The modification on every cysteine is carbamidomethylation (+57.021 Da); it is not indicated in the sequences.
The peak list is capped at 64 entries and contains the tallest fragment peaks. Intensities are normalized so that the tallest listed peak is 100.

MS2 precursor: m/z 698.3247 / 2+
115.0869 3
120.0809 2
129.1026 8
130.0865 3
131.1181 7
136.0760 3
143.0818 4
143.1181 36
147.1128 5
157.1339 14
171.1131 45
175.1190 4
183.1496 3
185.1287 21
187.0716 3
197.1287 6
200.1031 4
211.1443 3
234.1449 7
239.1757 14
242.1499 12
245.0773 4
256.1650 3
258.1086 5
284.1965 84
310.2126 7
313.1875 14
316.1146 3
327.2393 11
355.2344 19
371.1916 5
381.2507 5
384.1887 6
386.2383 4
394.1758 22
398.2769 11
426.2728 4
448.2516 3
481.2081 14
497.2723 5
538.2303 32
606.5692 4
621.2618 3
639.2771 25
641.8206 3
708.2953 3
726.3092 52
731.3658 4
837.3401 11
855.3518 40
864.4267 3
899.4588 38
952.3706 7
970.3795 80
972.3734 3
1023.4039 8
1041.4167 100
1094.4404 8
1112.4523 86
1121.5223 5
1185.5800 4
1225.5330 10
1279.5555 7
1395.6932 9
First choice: GLLAADESTGSCSK
Confidence in the match: 99%
Modifications: only the fixed ones
Precursor mass error: +0.1 ppm
Backbone bonds with an ion: 12 of 13
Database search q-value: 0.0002
Protein match: Fructose-bisphosphate aldolase, glycosomal (ALD, P07752)
Protein positions: 39-52
Organism: Trypanosoma brucei
Observed mass: 1394.635 Da
Order not fixed by the main ion series: G1-L2
Fragment assignments: 147.1128 y1, 234.1449 y2, 394.1758 y3, 481.2081 y4, 538.2303 y5, 639.2771 y6, 726.3092 y7, 855.3518 y8, 970.3795 y9, 1041.4167 y10, 1112.4523 y11, 1225.5330 y12, 171.1131 b2, 284.1965 b3, 355.2344 b4, 426.2728 b5, 129.1026 y1-H2O, 130.0865 y1-NH3, 621.2618 y6-H2O, 708.2953 y7-H2O, 837.3401 y8-H2O, 952.3706 y9-H2O, 1023.4039 y10-H2O, 1094.4404 y11-H2O, 143.1181 a2, 327.2393 a4, 398.2769 a5, 115.0869 internal AA-CO, 143.0818 internal AA, 157.1339 internal LA-CO, 185.1287 internal LA, 187.0716 internal AD, 245.0773 internal DE, 256.1650 internal LAA, 258.1086 internal AAD, 316.1146 internal ADE, 371.1916 internal LAAD

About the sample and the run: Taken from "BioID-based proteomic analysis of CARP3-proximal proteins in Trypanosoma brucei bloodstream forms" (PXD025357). Derived from Trypanosoma brucei. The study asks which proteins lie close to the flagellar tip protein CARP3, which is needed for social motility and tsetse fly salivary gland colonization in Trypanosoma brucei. Recorded for this sample: material: cells; time: bloodstream form. Digestion was done with trypsin. The spectra were recorded on Q Exactive. The peak lists were processed by MaxQuant, which moves fragments of known charge to their 1+ m/z.